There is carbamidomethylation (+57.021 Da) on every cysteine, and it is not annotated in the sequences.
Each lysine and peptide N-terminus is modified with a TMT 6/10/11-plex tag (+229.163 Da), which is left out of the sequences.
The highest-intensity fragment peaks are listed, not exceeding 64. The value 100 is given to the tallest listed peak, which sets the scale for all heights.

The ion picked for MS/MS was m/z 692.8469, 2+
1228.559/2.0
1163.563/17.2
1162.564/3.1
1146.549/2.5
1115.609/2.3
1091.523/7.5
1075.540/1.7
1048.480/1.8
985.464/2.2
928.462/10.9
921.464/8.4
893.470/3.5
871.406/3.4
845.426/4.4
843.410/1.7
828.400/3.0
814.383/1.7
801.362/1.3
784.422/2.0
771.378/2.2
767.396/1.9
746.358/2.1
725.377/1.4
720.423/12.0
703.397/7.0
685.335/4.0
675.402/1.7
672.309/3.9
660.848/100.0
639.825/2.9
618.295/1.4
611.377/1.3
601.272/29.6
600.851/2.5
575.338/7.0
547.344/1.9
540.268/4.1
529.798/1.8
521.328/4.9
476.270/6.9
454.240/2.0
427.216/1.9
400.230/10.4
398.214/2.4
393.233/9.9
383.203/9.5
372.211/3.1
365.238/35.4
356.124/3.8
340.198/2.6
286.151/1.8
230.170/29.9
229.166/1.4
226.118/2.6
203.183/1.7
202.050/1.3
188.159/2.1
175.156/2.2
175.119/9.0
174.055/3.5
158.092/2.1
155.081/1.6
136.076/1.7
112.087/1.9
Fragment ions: y_1 at 175.12, y_4 at 400.23, y_5 at 618.30, y_6 at 746.36, y_7 at 845.43, b_1 at 393.23, b_2 at 540.27, b_4 at 767.40, b_5 at 985.46, y_1-NH3 at 158.09, y_3-NH3 at 286.15, y_4-NH3 at 383.20, y_5-NH3 at 601.27, y_7-NH3 at 828.40, y_8-CH4SO at 928.46, b_2-CH4SO at 476.27, b_3-CH4SO at 575.34, b_4-CH4SO at 703.40, b_5-CH4SO at 921.46, b_7-CH4SO at 1075.54, a_1 at 365.24, precursor-CH4SO++ at 660.85, int. PGA at 226.12, imm(R-NH3) at 112.09, imm(Y) at 136.08, tag ion at 230.17
Candidates:
* YM[Oxidation]VQW[Dioxidation]PGAR - 90%
PTMs: oxidation on M2 and dioxidation on W5 | Matched intensity: 72% | Backbone bonds with an ion: 6 of 8 | Species: Mus musculus | Precursor neutral mass: 1383.679 Da

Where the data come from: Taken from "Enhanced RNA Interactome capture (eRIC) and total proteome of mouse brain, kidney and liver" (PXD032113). The sample comes from Mus musculus. Digest: trypsin. MS used: Orbitrap Fusion Lumos.